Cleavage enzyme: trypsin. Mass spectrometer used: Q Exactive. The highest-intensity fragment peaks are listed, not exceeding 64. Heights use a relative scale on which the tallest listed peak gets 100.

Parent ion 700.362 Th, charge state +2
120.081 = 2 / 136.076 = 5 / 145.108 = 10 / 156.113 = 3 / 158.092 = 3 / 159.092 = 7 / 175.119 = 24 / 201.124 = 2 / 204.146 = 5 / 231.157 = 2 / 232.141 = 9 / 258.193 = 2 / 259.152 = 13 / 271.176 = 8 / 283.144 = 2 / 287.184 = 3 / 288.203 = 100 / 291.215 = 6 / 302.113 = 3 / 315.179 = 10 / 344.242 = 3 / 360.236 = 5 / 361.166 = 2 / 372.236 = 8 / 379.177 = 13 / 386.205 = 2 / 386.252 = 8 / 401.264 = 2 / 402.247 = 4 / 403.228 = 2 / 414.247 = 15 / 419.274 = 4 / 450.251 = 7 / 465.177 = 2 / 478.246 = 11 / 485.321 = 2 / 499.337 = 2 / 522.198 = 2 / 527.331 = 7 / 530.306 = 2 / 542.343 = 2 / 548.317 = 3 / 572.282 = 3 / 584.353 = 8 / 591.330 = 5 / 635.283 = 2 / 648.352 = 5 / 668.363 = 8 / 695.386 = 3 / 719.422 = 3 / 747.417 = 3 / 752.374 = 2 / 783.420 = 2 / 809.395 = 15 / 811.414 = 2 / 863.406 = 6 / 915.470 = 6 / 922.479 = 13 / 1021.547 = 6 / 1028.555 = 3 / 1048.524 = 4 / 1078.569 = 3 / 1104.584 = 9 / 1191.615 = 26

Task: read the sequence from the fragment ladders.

The uncharged mass of the precursor at m/z 700.362 (2+) is 1398.709 Da.

In the y series, reading runs from the C-terminus and begins at water plus a proton (19.018):
y1 175.119: +156.101 = R
y2 288.203: +113.084 = L/I
y3 403.228: +115.025 = D
y5 752.374: +349.146 = a gap, perhaps W + Y
y6 809.395: +57.021 = G
y7 922.479: +113.084 = L/I
y8 1021.547: +99.068 = V
The last y ion falls 378.17 short of MH+, which corresponds to a gap, perhaps M(+15.99) + S, after taking off the terminal +144.10

b series | from N-terminus | start H+ (1.007):
b1 232.141: +231.134 = S with the terminal +144.10
b2 379.177: +147.036 = M(+15.99)
b3 478.246: +99.069 = V
b4 591.330: +113.084 = L/I
b5 648.352: +57.022 = G
b6 811.414: +163.062 = Y

From b 811.414, y 403.228 and the neutral mass: 186.08 = W

Peptide matched to the spectrum: (+144.10)-SM(+15.99)VLGYWDIR, computed mass 1398.709 Da. The mass differences alone cannot distinguish L from I.

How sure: 0.99
Fragment matches:
136.076 → imm. Y
145.108 → tag ion
158.092 → y1-NH3
159.092 → imm. W
175.119 → y1
204.146 → a1
232.141 → b1
271.176 → y2-NH3
288.203 → y2
302.113 → internal WD
315.179 → b2-CH4SO
361.166 → b2-H2O
379.177 → b2
386.205 → y3-NH3
403.228 → y3
414.247 → b3-CH4SO
450.251 → a3
465.177 → internal YWD
478.246 → b3
522.198 → internal GYWD
527.331 → b4-CH4SO
572.282 → y4-NH3
584.353 → b5-CH4SO
591.330 → b4
648.352 → b5
668.363 → precursor-CH4SO++
747.417 → b6-CH4SO
752.374 → y5
783.420 → a6
809.395 → y6
811.414 → b6
922.479 → y7
1021.547 → y8
1048.524 → b8-CH4SO
1104.584 → y9-CH4SO